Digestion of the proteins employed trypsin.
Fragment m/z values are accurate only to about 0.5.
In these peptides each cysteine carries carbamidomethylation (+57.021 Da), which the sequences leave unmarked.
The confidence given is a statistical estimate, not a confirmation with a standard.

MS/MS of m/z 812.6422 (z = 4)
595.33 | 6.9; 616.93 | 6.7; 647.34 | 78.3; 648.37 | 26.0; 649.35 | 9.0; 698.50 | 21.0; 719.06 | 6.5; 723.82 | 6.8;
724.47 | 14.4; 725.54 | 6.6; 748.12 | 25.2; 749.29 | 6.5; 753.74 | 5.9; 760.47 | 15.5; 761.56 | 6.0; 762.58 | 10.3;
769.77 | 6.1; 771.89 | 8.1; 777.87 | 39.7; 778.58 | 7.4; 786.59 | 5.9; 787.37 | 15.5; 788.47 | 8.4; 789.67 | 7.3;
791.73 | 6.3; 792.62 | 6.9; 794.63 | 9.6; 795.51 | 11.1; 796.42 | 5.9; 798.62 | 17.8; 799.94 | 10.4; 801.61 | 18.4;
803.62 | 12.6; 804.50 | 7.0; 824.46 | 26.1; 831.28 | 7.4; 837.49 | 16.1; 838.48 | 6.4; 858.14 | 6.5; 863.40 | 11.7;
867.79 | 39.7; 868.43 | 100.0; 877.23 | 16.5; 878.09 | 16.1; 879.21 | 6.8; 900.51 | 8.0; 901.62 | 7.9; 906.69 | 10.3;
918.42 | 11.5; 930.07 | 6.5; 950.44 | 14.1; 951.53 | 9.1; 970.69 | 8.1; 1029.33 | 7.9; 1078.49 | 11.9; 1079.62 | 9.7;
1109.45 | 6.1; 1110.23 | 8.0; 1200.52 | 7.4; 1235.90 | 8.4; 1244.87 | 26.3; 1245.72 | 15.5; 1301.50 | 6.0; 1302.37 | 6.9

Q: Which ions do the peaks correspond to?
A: b11(2+) = 616.93, y5 = 647.34, y5 M+1 = 648.37, b12(2+) = 698.50, y12(2+) = 719.06, b13(2+) = 748.12, y6 = 760.47, y6 M+1 = 761.56, y13(2+) = 762.58, b7-NH3 = 787.37, b7-NH3 M+1 = 788.47, b14(2+) = 798.62, b15(2+) = 863.40, y15-H2O(2+) = 868.43, y8-H2O = 900.51, b16(2+) = 906.69, y8 = 918.42, b17(2+) = 970.69, b22(2+) = 1244.87

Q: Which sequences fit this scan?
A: SINDVFKDIAEYVTESQNYLSALPENCK [99%]

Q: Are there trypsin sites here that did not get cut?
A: missed=1; after K7.

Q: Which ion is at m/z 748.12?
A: Identity of m/z 748.12: b13(2+) - the first 13 residues (SINDVFKDIAEYV), charge 2+.

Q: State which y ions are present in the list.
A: y5, y6, y8, y12 and y13.

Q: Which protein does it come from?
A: Dynamin-type G domain-containing protein (A0A8W8K731), residues 38 to 65; the same sequence is also encoded elsewhere (other genes: 1).